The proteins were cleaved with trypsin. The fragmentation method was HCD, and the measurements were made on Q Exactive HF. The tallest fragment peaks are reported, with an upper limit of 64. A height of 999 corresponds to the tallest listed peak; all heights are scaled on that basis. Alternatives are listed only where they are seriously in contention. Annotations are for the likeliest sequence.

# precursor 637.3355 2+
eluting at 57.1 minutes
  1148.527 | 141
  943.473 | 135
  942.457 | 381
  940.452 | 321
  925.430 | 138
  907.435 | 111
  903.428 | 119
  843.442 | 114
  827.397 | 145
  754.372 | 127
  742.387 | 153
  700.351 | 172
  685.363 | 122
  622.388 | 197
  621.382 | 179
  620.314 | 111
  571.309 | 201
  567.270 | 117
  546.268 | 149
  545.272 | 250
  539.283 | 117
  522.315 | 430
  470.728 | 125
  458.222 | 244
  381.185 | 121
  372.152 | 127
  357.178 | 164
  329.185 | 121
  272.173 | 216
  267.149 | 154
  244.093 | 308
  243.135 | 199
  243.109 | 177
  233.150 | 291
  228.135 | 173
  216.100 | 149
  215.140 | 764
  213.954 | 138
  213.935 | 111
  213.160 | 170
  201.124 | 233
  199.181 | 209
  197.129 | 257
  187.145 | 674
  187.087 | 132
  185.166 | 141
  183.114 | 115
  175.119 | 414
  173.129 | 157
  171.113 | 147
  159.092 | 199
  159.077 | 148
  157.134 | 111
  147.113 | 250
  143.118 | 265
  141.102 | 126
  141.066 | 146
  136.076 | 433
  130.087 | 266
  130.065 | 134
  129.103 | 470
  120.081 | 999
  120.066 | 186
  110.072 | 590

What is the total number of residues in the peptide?
11 amino acid residues.

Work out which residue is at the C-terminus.
Threonine [T].

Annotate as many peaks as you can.
y1 at 120.07, y2 at 233.15, b2 at 215.14, b3 at 329.19, b4 at 458.22, b5 at 571.31, b6 at 700.35, b8 at 942.46, y6-H2O at 685.36, b2-H2O at 197.13, b8-NH3 at 925.43, a2 at 187.15, int. INE at 357.18, int. ENQ at 372.15

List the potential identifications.
TINEIENQVLT
Est. probability: 99%
Competing matches: n/a

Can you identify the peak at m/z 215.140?
mz=215.140; ion=b2; description=the first 2 residues (TI), charge 1+

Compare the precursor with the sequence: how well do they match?
Computed m/z 637.3353, giving +0.2 ppm error.